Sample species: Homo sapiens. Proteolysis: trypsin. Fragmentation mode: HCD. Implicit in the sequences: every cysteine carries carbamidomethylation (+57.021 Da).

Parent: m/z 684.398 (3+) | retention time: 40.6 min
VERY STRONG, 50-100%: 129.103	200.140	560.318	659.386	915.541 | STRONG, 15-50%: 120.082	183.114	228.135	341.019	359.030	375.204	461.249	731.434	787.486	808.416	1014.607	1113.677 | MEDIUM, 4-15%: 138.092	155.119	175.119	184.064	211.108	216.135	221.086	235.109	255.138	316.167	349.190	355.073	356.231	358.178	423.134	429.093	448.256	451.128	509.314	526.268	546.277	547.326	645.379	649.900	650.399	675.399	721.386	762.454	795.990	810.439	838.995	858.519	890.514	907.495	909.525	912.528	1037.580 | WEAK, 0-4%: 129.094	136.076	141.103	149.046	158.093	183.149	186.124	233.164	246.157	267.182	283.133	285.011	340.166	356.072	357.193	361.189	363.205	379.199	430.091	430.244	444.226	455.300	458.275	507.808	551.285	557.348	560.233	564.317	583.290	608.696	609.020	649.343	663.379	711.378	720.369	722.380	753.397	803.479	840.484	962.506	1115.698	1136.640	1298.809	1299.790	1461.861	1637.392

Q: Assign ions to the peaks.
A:
imm(F): 120.082
imm(Y): 136.076
y1-NH3+: 158.093
y1+: 175.119
int(GK): 186.124
a2+: 200.140
b2-NH3+: 211.108
int(SK): 216.135
b2+: 228.135
int(FS): 235.109
y2+: 246.157
int(KYG): 349.190
int(VGAK): 356.231
b3-H2O+: 357.193
b3-NH3+: 358.178
int(SKY-H2O): 361.189
int(FSK): 363.205
b3+: 375.204
int(SKY): 379.199
b4-H2O+: 444.226
int(YGKV): 448.256
y9++: 458.275
y4+: 461.249
y10++: 507.808
int(FSKY): 526.268
y11++: 557.348
y5+: 560.318
y13++: 649.900
y13++ M+1: 650.399
y6+: 659.386
y14++: 731.434
b6+: 753.397
y7+: 787.486
y16++: 838.995
y8+: 858.519
y17++: 912.528
y9+: 915.541
y10+: 1014.607
b9+: 1037.580
y11+: 1113.677
b10+: 1136.640
y13+: 1298.809
y14+: 1461.861

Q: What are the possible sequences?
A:
  NLFSKYGKVVGAKVVTNAR [confident, 99%]

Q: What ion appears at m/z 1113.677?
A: It is y11+ at m/z 1113.677: the last 11 residues (VVGAKVVTNAR), charge 1+.